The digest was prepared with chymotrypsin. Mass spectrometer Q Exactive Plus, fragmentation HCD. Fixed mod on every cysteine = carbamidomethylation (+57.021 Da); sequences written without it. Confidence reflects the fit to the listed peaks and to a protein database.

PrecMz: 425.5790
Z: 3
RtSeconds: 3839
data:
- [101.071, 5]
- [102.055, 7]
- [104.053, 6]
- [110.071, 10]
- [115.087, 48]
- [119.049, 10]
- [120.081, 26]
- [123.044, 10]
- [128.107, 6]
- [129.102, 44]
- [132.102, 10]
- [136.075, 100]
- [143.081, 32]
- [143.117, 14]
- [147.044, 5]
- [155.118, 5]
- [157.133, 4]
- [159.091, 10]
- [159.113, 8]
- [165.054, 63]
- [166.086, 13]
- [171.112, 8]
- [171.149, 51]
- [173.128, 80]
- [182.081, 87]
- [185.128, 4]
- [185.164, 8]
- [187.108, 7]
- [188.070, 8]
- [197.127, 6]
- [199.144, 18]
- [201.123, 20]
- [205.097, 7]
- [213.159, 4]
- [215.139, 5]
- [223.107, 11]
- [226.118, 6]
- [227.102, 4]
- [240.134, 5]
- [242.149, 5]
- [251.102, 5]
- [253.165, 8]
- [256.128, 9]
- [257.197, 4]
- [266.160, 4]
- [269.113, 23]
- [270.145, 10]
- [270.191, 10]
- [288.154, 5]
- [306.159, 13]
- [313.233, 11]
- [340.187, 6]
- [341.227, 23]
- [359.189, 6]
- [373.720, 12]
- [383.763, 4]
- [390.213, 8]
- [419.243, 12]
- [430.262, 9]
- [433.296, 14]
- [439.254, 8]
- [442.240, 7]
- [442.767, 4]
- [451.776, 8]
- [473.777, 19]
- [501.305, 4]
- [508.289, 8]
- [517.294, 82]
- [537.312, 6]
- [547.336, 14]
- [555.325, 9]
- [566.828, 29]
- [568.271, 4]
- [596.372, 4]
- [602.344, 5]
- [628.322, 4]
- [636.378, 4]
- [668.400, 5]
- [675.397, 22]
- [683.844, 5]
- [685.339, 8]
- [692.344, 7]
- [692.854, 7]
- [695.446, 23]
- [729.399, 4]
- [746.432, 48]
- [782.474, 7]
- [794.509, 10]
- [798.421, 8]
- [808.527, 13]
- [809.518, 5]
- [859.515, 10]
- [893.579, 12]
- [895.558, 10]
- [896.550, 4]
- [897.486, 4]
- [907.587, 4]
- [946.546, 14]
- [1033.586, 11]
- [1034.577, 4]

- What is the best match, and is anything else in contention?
  AAVSSIAQKIRM, probability 0.99

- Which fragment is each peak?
  306.159 y2, 419.243 y3, 547.336 y4, 675.397 y5, 746.432 y6, 373.720 y6^2, 859.515 y7, 430.262 y7^2, 946.546 y8, 473.777 y8^2, 1033.586 y9, 517.294 y9^2, 566.828 y10^2, 602.344 y11^2, 143.081 b2, 242.149 b3, 729.399 y6-NH3, 508.289 y9-H2O^2, 115.087 a2, 270.145 internal-SSI-H2O, 288.154 internal-SSI, 359.189 internal-SSIA, 101.071 Imm-Q, 104.053 Imm-M

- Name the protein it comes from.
  NADH-ubiquinone oxidoreductase 75 kDa subunit, mitochondrial (NDUFS1, P28331), residues 491 to 502.

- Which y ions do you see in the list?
  y2, y3, y4, y5, y6, y7, y8, y9, y10 and y11.

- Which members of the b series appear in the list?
  b2 and b3.

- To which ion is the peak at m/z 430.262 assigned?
  m/z 430.262 = y7^2; the last 7 residues (IAQKIRM), charge 2+.